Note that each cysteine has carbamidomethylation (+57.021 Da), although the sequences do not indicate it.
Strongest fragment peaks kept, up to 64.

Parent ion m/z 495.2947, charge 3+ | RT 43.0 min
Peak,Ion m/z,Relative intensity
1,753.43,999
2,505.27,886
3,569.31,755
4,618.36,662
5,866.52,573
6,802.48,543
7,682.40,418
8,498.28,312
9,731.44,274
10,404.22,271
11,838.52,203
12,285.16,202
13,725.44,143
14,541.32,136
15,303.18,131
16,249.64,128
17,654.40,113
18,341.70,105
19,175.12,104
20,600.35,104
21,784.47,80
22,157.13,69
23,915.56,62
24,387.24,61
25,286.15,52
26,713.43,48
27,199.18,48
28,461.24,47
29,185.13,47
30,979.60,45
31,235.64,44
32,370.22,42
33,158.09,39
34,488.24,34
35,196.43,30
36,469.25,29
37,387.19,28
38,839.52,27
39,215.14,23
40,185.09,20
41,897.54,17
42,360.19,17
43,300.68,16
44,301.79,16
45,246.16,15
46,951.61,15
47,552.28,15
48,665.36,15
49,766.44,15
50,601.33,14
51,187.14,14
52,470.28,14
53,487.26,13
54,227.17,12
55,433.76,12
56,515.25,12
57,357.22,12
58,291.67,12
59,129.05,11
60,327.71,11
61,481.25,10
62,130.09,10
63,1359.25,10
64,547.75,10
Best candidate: RVNQAIALLTTGAR
Confidence: 99%
Lower-ranked matches: n/a
Molecular formula: C63H114N22O19; Precursor mass error: -0.5 ppm; Matched intensity: 95%; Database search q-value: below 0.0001; Protein: Small ribosomal subunit protein uS7 domain-containing protein (SMACR_08178, A0A8S8ZMV6); Taxon: Sordaria macrospora; Measured neutral mass: 1482.862 Da; Residues the ladder does not order: R1-N3
Matched peaks:
157.13  int AI-CO
158.09  y1-NH3
175.12  y1
185.13  int AI
187.14  int LT-CO
199.18  int LL-CO
215.14  int LT
227.17  int LL
246.16  y2
249.64  b4^2
285.16  b5^2
286.15  y3-NH3
300.68  y6-H2O^2
303.18  y3
341.70  b6^2
357.22  y7-H2O^2
370.22  b3
387.19  y4-NH3
404.22  y4
433.76  b8^2
470.28  a4
481.25  b4-NH3
487.26  y5-H2O
488.24  y5-NH3
498.28  b4
505.27  y5
541.32  a5
552.28  b5-NH3
569.31  b5
600.35  y6-H2O
601.33  y6-NH3
618.36  y6
654.40  a6
665.36  b6-NH3
682.40  b6
713.43  y7-H2O
725.44  a7
731.44  y7
753.43  b7
784.47  y8-H2O
802.48  y8
838.52  a8
866.52  b8
897.54  y9-H2O
915.56  y9
951.61  a9
979.60  b9

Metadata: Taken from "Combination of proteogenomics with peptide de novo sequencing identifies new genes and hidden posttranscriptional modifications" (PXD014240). The sample is from Sordaria macrospora. Sample conditions: strain: R19027 (wild type); genotype: wild type; genome: PRJNA391581; material: mycelium; time: 7 days; medium: BMM liquid medium; method: trypsin digestion, pH 8. The peptides come from proteins digested with trypsin.